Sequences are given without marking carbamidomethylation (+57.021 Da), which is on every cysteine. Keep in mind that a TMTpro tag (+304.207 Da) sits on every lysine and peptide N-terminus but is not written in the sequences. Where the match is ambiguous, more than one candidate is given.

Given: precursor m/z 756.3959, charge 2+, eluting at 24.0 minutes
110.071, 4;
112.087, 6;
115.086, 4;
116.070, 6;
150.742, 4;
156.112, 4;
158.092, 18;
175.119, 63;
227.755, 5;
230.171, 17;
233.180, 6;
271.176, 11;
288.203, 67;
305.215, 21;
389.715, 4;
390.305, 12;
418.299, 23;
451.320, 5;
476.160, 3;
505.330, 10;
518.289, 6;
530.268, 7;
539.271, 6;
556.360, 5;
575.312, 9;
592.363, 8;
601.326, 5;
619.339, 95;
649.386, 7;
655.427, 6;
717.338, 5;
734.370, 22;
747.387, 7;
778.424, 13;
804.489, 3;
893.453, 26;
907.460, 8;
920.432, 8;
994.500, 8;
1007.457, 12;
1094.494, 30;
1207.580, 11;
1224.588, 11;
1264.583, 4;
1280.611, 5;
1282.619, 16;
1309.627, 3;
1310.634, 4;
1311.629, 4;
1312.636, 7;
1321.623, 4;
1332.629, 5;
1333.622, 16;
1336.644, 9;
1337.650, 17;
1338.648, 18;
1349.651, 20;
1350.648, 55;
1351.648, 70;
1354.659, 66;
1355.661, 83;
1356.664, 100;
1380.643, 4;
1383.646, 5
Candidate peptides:
* LSSGEDTTELR, probability 99%
Modified residues: only the fixed ones; Monoisotopic mass: 1510.7800 Da; Mass error: -1.8 ppm; Bonds covered: 9 of 10; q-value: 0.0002
Assignments: Imm-R-NH3 = 112.087, y1-NH3+ = 158.092, y1+ = 175.119, y2-NH3+ = 271.176, y2+ = 288.203, whole tag = 305.215, a1+ = 390.305, b1+ = 418.299, b2+ = 505.330, y4+ = 518.289, b3+ = 592.363, y5-H2O+ = 601.326, y5+ = 619.339, b4+ = 649.386, y6-NH3+ = 717.338, y6+ = 734.370, parent-H2O++ = 747.387, b5+ = 778.424, b6+ = 893.453, y8+ = 920.432, b7+ = 994.500, y9+ = 1007.457, y10+ = 1094.494, b9+ = 1224.588

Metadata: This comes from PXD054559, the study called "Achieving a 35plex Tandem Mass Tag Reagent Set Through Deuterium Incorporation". Organism of origin: Homo sapiens. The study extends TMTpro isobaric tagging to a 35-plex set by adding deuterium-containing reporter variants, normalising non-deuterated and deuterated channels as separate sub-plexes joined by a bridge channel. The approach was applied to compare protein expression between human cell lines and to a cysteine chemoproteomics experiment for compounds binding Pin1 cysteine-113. Sample details: material: cells. The peptides result from digestion with trypsin. Fragment ions were generated by HCD.